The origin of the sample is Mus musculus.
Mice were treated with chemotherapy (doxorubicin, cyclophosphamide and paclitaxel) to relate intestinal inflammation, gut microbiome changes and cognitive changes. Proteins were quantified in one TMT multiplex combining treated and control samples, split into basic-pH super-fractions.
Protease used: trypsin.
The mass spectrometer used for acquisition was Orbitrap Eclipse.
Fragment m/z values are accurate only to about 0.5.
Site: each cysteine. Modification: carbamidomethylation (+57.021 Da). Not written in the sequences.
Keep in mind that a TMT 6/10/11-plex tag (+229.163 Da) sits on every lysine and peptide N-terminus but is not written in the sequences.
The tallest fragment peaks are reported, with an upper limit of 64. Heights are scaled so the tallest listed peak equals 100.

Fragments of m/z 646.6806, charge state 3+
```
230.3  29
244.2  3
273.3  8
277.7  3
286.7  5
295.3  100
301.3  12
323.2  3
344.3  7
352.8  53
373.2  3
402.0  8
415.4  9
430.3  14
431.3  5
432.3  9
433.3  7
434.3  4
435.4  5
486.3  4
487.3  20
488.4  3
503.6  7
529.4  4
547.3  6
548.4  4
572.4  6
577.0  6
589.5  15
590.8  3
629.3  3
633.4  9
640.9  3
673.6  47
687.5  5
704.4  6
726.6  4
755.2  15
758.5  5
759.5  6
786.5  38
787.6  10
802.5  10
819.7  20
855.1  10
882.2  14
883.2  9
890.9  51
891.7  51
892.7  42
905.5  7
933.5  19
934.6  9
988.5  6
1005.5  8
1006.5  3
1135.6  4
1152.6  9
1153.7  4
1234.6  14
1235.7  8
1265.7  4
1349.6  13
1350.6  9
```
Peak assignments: 589.5 = y3, 295.3 = y3^2+, 704.4 = y4, 352.8 = y4^2+, 1005.5 = y6, 1152.6 = y7, 577.0 = y7^2+, 1265.7 = y8, 633.4 = y8^2+, 726.6 = y9^2+, 755.2 = y10^2+, 819.7 = y11^2+, 301.3 = b1, 430.3 = b2, 487.3 = b3, 786.5 = b5, 933.5 = b6, 1234.6 = b8, 1349.6 = b9, 572.4 = y3-NH3, 687.5 = y4-NH3, 802.5 = y5-NH3, 988.5 = y6-NH3, 1135.6 = y7-NH3, 273.3 = a1, 758.5 = a5, 431.3 = b2 iso1, 488.4 = b3 iso1, 787.6 = b5 iso1, 934.6 = b6 iso1, 1006.5 = y6 iso1, 1153.7 = y7 iso1, 1235.7 = b8 iso1, 1350.6 = b9 iso1
What it could be:
1. AEGWLFWDDGKR: confident, 99%
Theoretical neutral mass: 1937.0201 Da
Error: -0.1 ppm
Intensity explained: 56%
Bonds covered: 8 of 11
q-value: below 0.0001
Protein: Sucrase-isomaltase, intestinal (Mgam, A0A571BF69)
Protein positions: 3509-3520
Taxon: Mus musculus
Precursor neutral mass: 1937.020 Da